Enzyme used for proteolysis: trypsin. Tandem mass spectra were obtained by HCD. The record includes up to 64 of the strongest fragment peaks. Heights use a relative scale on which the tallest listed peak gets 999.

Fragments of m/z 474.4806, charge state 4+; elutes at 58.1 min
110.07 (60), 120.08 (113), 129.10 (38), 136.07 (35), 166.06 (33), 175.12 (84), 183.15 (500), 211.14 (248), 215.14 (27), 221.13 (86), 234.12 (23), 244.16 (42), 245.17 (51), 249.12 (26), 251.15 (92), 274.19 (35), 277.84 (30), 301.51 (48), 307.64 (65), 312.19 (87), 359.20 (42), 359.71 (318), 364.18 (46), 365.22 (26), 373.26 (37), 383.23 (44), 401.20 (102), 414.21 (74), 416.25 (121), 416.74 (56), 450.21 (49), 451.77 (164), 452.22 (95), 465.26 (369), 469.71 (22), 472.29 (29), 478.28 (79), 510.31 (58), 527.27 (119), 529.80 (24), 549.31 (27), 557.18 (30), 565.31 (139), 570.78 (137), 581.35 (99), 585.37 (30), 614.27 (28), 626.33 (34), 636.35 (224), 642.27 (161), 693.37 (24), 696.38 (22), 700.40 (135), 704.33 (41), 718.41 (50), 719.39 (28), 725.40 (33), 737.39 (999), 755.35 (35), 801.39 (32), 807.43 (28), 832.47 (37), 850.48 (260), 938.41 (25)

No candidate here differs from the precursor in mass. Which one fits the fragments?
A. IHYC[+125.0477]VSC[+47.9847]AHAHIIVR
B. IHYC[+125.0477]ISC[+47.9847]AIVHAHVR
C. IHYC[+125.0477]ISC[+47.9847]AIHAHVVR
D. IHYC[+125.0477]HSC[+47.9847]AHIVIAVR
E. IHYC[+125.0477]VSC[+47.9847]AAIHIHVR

C, i.e. IHYC[+125.0477]ISC[+47.9847]AIHAHVVR.

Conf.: fairly confident
Peak identities: 175.12 y1+, 274.19 y2+, 373.26 y3+, 510.31 y4+, 581.35 y5+, 718.41 y6+, 359.71 y6++, 416.25 y7++, 277.84 y7+++, 451.77 y8++, 301.51 y8+++, 527.27 y9++, 570.78 y10++, 251.15 b2+, 414.21 b3+, 642.27 b4+, 755.35 b5+, 614.27 a4+, 110.07 imm H, 136.07 imm Y